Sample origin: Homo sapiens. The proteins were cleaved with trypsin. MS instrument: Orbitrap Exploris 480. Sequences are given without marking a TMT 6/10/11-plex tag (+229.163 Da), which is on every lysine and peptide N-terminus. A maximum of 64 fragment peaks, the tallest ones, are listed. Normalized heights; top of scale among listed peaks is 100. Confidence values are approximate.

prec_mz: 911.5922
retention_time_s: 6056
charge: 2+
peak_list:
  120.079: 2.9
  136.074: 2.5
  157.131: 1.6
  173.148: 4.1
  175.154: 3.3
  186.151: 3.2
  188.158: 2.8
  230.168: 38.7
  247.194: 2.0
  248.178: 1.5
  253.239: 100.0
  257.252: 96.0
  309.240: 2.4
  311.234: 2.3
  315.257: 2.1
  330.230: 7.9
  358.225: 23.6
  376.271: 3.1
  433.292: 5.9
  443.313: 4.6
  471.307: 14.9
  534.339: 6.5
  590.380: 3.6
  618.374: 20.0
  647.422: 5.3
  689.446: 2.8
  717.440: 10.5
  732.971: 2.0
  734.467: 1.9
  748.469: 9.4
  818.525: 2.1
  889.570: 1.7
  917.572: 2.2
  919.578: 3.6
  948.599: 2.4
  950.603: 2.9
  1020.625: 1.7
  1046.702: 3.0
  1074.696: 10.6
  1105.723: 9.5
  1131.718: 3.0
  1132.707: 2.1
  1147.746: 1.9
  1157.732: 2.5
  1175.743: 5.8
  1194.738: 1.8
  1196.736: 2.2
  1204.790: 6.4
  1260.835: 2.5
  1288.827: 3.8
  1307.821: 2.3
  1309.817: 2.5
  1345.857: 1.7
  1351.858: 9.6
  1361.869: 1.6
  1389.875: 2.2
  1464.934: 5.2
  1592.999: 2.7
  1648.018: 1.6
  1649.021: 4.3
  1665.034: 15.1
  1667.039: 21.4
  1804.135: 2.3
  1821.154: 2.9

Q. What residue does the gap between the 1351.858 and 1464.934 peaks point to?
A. Peak-to-peak difference 113.076; matches leucine or isoleucine (L/I), residue mass 113.084.

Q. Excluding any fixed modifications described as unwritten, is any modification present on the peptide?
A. No, nothing to report.

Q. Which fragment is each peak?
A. 376.271 -> y1+, 433.292 -> y2+, 534.339 -> y3+, 647.422 -> y4+, 748.469 -> y5+, 1105.723 -> y6+, 1204.790 -> y7+, 1351.858 -> y8+, 1464.934 -> y9+, 732.971 -> y9++, 358.225 -> b1+, 471.307 -> b2+, 618.374 -> b3+, 717.440 -> b4+, 1074.696 -> b5+, 1175.743 -> b6+, 1288.827 -> b7+, 1389.875 -> b8+, 1157.732 -> b6-H2O+, 330.230 -> a1+, 443.313 -> a2+, 590.380 -> a3+, 689.446 -> a4+, 1046.702 -> a5+, 1147.746 -> a6+, 1260.835 -> a7+, 1361.869 -> a8+, 120.079 -> immonium F, 230.168 -> intact tag

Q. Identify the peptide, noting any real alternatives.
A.
#1 QIFVKTLTGK (prob. 0.99)

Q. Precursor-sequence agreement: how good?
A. Computed m/z 911.5921, giving +0.1 ppm error.

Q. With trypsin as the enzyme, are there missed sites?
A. Yes: after K5 (1 in all).

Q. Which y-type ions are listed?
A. y1, y2, y3, y4, y5, y6, y7, y8 and y9.